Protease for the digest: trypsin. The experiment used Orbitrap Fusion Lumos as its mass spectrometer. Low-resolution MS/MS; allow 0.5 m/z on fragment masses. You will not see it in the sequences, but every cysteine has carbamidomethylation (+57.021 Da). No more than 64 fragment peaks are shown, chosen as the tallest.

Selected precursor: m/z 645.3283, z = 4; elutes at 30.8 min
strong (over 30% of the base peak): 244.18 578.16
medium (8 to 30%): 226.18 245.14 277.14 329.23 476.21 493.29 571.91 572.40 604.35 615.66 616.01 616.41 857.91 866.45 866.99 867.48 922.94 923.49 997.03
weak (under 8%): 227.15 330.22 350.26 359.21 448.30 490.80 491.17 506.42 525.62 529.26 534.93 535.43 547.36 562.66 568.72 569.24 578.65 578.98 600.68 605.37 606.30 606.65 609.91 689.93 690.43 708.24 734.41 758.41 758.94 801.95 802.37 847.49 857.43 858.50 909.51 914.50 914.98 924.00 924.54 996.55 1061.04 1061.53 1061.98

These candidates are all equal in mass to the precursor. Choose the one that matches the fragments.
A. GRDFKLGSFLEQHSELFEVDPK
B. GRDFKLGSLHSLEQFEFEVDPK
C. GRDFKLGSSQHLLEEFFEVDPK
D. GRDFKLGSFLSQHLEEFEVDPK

Chosen: A (GRDFKLGSFLEQHSELFEVDPK). Matching the b and y ions to the spectrum gives 19 for A, 14 for B, 10 for C and 13 for D.

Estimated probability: 99%
Assignments: 244.18 = y2 +PK | 359.21 = y3 +D | 734.41 = y6 +FEV | 847.49 = y7 +L | 329.23 = b3 +GRD | 476.21 = b4 +F | 604.35 = b5 +K | 689.93 = b12++ | 758.41 = b13++ +H | 801.95 = b14++ +S | 866.45 = b15++ +E | 578.16 = b15+++ | 996.55 = b17++ +LF | 1061.04 = b18++ +E | 226.18 = y2-H2O | 857.91 = b15-NH3++ or b15-H2O++ | 605.37 = b5 iso1